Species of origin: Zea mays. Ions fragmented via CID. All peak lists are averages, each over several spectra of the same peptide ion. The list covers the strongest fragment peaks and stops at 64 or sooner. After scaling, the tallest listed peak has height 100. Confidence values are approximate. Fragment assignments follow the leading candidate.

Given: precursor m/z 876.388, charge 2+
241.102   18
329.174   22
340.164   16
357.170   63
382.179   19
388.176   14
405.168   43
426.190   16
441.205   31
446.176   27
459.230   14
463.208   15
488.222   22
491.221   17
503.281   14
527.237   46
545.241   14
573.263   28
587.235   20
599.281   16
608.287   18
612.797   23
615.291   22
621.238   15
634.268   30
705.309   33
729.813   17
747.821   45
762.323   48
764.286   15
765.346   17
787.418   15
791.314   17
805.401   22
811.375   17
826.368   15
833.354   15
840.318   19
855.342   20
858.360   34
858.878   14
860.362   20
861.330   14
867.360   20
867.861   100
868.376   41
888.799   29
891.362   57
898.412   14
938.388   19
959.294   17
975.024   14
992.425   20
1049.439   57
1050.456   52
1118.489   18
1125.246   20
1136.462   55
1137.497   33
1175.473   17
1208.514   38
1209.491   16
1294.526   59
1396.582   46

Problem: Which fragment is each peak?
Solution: y3 +DDR (405.168), y5 +QT (634.268), y6 +A (705.309), y7 +G (762.323), y8 +E (891.362), y8++ (446.176), y9 +T (992.425), y10 +G (1049.439), y11 +S (1136.462), y13 +SA (1294.526), y15++ +VT (747.821), b3 +EQV (357.170), b5 +TS (545.241), b12 (1118.489), b5-H2O (527.237), a3 (329.174), prec-H2O++ (867.360), prec-NH3++ (867.861), prec-NH3++ iso1 (868.376), y10 iso1 (1050.456)

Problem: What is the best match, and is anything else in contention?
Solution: EQVTSASGTEGAQTDDR (firm, 99%)

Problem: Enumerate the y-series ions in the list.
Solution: y3, y5, y6, y7, y8, y9, y10, y11, y13 and y15.

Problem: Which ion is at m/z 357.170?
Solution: m/z 357.170: b3, the first 3 residues (EQV), charge 1+.